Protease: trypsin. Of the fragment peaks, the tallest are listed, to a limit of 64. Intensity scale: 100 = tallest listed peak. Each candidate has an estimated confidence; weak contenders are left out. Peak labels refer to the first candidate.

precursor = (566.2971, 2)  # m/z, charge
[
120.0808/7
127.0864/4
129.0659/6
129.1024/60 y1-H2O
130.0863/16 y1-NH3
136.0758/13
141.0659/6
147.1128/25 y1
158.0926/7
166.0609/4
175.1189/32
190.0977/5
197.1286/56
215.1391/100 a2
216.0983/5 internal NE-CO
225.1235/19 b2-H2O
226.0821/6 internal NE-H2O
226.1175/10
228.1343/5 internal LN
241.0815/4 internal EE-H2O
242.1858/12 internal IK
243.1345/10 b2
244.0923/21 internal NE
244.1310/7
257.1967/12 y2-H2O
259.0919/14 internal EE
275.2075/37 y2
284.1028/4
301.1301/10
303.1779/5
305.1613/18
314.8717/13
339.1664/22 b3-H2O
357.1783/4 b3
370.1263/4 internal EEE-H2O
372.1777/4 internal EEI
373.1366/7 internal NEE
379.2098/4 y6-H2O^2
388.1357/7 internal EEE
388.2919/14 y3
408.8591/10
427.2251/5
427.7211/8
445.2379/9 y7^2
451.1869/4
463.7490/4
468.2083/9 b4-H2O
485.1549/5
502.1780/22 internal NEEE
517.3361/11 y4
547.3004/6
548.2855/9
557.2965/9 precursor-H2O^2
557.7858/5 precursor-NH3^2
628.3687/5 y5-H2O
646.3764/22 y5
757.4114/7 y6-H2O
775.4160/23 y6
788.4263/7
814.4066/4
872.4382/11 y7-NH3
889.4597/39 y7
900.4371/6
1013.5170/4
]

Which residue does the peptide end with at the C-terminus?
Lysine [K].

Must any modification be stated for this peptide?
No, none to report.

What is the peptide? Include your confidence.
ELNEEEIKK
Certainty: confident

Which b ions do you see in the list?
b2 and b3.

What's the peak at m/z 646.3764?
The peak at m/z 646.3764 is y5: the last 5 residues (EEIKK), charge 1+.